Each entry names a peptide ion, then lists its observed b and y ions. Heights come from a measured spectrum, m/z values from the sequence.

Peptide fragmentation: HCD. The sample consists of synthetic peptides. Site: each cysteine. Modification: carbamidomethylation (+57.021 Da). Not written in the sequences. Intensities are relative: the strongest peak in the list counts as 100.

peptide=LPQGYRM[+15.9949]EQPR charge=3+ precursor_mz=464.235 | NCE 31
175.119 [4%] (y1)
211.144 [6%] (b2)
272.172 [10%] (y2)
400.230 [9%] (y3)
416.708 [1%] (y6 2+)
498.240 [3%] (y7 2+)
526.751 [69%] (y8 2+)
529.273 [4%] (y4)
559.287 [69%] (b5)
590.780 [100%] (y9 2+)
639.306 [86%] (y10 2+)

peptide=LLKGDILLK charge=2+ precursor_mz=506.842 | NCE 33
147.113 [85%] (y1)
227.175 [17%] (b2)
260.197 [27%] (y2)
373.281 [9%] (y3)
393.758 [51%] (y7 2+)
450.300 [24%] (y8 2+)
486.365 [13%] (y4)
527.319 [30%] (b5)
601.392 [6%] (y5)
640.403 [39%] (b6)
658.413 [83%] (y6)
753.487 [19%] (b7)
786.508 [100%] (y7)
899.592 [16%] (y8)

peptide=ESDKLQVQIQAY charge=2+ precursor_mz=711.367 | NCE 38
182.081 [100%] (y1)
217.082 [5%] (b2)
253.118 [29%] (y2)
332.109 [3%] (b3)
381.177 [6%] (y3)
400.711 [2%] (b7 2+)
460.204 [11%] (b4)
464.740 [2%] (b8 2+)
573.288 [30%] (b5)
701.346 [37%] (b6)
800.415 [31%] (b7)
928.473 [26%] (b8)
1041.557 [7%] (b9)

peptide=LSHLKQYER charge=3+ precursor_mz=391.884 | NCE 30
175.119 [25%] (y1)
201.123 [10%] (b2)
304.162 [20%] (y2)
338.182 [45%] (b3)
362.193 [11%] (y5 2+)
418.735 [14%] (y6 2+)
451.266 [5%] (b4)
467.225 [52%] (y3)
487.264 [47%] (y7 2+)
530.780 [100%] (y8 2+)
595.283 [47%] (y4)
723.378 [68%] (y5)
836.462 [58%] (y6)

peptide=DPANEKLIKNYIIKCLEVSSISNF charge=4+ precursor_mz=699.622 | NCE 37
166.086 [100%] (y1)
213.087 [20%] (b2)
280.129 [25%] (y2)
284.124 [21%] (b3)
367.161 [9%] (y3)
398.167 [14%] (b4)
505.287 [7%] (b9 2+)
527.210 [18%] (b5)
562.309 [7%] (b10 2+)
643.841 [15%] (b11 2+)
655.305 [8%] (b6)
681.703 [7%] (b17 3+)
700.383 [17%] (b12 2+)
714.726 [6%] (b18 3+)
756.925 [12%] (b13 2+)
768.389 [24%] (b7)
820.972 [4%] (b14 2+)
881.473 [33%] (b8)
900.987 [7%] (b15 2+)
957.529 [8%] (b16 2+)
958.003 [5%] (y16 2+)
1022.051 [16%] (b17 2+)
1071.585 [7%] (b18 2+)

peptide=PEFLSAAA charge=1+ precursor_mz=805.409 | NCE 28
161.092 [6%] (y2)
227.103 [36%] (b2)
319.161 [3%] (y4)
374.171 [77%] (b3)
432.245 [8%] (y5)
487.255 [61%] (b4)
574.287 [45%] (b5)
579.314 [11%] (y6)
645.324 [70%] (b6)
716.361 [100%] (b7)